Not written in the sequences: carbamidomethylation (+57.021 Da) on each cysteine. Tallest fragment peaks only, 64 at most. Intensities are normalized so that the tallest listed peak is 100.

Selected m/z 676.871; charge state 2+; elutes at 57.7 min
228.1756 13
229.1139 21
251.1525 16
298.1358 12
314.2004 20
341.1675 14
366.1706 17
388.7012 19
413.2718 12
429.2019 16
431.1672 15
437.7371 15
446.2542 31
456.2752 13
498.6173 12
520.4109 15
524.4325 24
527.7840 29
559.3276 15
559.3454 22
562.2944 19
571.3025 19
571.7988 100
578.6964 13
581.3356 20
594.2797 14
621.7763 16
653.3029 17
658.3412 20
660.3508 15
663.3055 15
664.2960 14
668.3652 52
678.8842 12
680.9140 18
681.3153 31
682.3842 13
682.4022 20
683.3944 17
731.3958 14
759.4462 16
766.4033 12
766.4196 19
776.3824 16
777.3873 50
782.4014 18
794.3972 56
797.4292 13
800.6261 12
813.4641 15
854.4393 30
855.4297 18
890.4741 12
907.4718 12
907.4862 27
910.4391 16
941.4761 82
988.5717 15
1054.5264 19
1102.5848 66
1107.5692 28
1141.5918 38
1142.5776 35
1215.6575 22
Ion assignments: y4 (446.2542); y5 +I (559.3454); y7 +SI (759.4462); y8^2 +D (437.7371); y10 +DL (1102.5848); y11 +L (1215.6575); b2 +HL (251.1525); b3 +D (366.1706); b5 +LD (594.2797); b6 +S (681.3153); b6^2 (341.1675); b7 +I (794.3972); b8 +I (907.4862); b10 +AE (1107.5692); b6-18 (663.3055); b7-18 (776.3824); b7-18^2 (388.7012); a7 (766.4033); p-17^2 (668.3652)
Sequence: HLDLDSIIAEVK
P(correct): 99%
Runners-up: none
Modified residues: none
Chemical formula: C60H101N15O20
Monoisotopic mass: 1351.7347 Da
Bonds covered: 9 of 11

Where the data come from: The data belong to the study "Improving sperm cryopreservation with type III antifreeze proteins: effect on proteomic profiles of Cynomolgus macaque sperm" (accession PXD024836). Sample details: organism: Macaca fascicularis; material: sperm. Digestion: trypsin. Analysis was carried out on timsTOF Pro.